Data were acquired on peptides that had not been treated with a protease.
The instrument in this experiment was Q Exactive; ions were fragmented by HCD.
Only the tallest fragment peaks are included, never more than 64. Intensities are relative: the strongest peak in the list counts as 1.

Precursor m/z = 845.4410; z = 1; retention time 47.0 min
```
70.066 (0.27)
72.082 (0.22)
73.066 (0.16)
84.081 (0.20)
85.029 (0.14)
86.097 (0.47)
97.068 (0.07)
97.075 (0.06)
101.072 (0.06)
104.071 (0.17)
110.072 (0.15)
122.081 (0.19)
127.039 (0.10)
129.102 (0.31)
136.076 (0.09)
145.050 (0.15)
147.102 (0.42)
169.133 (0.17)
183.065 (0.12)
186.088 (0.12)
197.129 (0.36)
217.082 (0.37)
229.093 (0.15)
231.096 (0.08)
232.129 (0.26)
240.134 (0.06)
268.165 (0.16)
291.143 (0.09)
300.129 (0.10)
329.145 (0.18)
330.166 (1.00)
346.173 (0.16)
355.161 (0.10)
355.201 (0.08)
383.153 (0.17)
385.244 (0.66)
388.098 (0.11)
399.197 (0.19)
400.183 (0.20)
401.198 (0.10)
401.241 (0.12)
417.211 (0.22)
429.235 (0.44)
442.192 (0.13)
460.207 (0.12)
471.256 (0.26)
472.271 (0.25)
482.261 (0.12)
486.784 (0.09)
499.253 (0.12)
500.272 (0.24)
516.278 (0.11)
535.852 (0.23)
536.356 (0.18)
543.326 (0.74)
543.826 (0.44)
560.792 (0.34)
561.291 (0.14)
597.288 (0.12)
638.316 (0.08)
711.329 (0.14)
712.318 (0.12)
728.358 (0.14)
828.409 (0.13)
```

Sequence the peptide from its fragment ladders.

Precursor m/z 845.4410 at 1+ works out to 844.434 Da neutral mass.

Series: y; read from: C-terminus; start: water plus a proton (19.018):
y2 232.129: +213.111 = maybe G + R, or N + V; order not shown
y3 346.173: +114.044 = N
y4 417.211: +71.038 = A
y5 516.278: +99.067 = V
Spacing between the final y ion and MH+: 329.16 = a gap that this step does not resolve

b ladder (N-terminus first), start = proton (1.007):
b2 217.082: +216.075 = maybe C + L/I, or D + T, or E + S; order not shown
b3 330.166: +113.084 = L/I
b4 429.235: +99.069 = V
b5 500.272: +71.037 = A
b7 728.358: +228.086 = maybe M + P, or N + N; order not shown
End of the b ladder to MH+ - H2O: 99.07 = V

Between the cleavages of b 728.358 and y 232.129, by the precursor mass: 114.04 = N

Partial sequence: [gap 216.075]LVANNV. Read L as L or I.

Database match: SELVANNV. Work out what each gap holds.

- SE: calculated 216.075, observed 216.075
Whole peptide: calculated 844.429 Da, measured 844.434.

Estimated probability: 0.99
Identified fragments: {"72.08": "Imm-V", "86.10": "Imm-L/I", "217.08": "b2", "232.13": "y2", "300.13": "internal-ANN", "330.17": "b3", "346.17": "y3", "399.20": "y4-18", "400.18": "y4-17", "401.24": "a4", "417.21": "y4", "429.24": "b4", "482.26": "b5-18", "499.25": "y5-17", "500.27": "b5", "516.28": "y5", "597.29": "b6-17", "711.33": "b7-17", "728.36": "b7", "828.41": "precursor-17"}